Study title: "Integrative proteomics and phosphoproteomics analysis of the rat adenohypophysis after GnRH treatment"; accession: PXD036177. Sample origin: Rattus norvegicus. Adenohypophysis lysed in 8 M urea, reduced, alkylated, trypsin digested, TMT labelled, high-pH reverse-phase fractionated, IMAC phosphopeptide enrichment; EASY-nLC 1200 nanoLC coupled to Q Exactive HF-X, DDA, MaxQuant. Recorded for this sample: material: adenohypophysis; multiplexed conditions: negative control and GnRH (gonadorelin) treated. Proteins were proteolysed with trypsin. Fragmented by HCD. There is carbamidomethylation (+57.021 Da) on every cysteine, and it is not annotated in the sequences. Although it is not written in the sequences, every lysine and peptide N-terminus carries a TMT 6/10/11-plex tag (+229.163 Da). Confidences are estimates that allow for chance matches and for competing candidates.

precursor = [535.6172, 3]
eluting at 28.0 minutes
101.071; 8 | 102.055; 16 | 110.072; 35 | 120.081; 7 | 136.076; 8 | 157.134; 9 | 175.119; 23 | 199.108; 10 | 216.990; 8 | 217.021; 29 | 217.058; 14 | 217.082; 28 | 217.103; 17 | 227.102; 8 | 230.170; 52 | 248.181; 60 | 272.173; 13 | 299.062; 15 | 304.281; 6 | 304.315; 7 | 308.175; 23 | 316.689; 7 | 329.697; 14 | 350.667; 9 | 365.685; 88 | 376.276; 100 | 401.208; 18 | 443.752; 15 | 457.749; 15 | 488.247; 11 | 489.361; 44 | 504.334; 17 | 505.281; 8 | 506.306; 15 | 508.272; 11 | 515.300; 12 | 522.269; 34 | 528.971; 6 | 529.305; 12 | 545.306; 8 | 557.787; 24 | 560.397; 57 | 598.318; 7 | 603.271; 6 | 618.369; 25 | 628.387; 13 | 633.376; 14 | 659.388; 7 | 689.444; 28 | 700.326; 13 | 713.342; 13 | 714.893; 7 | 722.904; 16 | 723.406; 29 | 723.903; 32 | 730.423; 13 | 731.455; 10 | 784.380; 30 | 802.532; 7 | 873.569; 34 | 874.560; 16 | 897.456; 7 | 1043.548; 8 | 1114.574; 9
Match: STSLLSSPDSEPR
How sure: high, 90%
Modified residues: only the fixed ones
Elemental formula: C64[13C]4H114N17[15N]O26
Precursor mass error: +2.6 ppm
Intensity explained: 16%
Bonds covered: 9 of 12
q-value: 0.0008
From protein: DDB1- and CUL4-associated factor 6 (Dcaf6, A0A8I5ZQH9)
Protein's organism: Rattus norvegicus
Precursor neutral mass: 1603.830 Da
Order not shown by the fragments: S1-S3
Assignments:
ion	m/z
y1	175.119
y2	272.173
y3	401.208
y4	488.247
y5	603.271
y6	700.326
y6 2+	350.667
b3	505.281
b4	618.369
b5	731.455
E immonium	102.055
whole tag	230.170